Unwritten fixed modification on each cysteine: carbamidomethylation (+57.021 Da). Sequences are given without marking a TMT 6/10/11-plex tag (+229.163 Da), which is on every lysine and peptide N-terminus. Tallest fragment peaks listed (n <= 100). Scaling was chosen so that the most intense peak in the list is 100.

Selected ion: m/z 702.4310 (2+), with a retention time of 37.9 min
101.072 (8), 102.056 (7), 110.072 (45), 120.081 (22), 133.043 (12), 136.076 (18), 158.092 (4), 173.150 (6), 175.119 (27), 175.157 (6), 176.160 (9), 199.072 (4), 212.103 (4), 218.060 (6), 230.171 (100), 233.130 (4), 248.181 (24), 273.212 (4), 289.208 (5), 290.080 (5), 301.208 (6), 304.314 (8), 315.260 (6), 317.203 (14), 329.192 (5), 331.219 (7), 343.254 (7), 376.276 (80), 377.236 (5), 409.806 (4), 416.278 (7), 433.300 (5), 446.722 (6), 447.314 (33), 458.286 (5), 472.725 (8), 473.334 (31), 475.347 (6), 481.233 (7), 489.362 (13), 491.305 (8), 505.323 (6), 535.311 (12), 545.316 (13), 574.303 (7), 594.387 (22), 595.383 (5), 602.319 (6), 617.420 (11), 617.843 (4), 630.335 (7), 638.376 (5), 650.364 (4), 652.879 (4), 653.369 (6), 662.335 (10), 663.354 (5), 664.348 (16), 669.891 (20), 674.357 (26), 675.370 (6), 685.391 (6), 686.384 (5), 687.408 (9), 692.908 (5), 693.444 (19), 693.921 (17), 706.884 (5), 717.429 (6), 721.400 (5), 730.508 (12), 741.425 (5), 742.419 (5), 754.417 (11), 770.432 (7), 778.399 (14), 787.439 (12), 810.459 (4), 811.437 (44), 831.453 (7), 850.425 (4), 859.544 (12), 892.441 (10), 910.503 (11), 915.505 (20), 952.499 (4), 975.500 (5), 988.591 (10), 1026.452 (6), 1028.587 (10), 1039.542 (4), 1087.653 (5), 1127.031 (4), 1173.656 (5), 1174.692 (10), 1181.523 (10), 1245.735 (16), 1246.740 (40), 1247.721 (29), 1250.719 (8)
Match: SVEELQLK, probability 99%
Formula: C57[13C]8H112N12[15N]2O19
Monoisotopic mass: 1402.8437 Da
Backbone bonds with an ion: 7 of 7
Precursor neutral mass: 1402.847 Da
Fragment assignments: 376.276: y(1) | 489.362: y(2) | 617.420: y(3) | 730.508: y(4) | 859.544: y(5) | 988.591: y(6) | 1087.653: y(7) | 317.203: b(1) | 416.278: b(2) | 545.316: b(3) | 674.357: b(4) | 787.439: b(5) | 915.505: b(6) | 1028.587: b(7) | 289.208: a(1) | 693.921: precursor-NH3^2 | 101.072: imm(Q) | 102.056: imm(E) | 230.171: tag ion

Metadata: The sample was obtained from Rattus norvegicus. The sample: material: adenohypophysis; multiplexed conditions: negative control and GnRH (gonadorelin) treated. Proteins were cut into peptides with trypsin. Acquired on Q Exactive HF with HCD.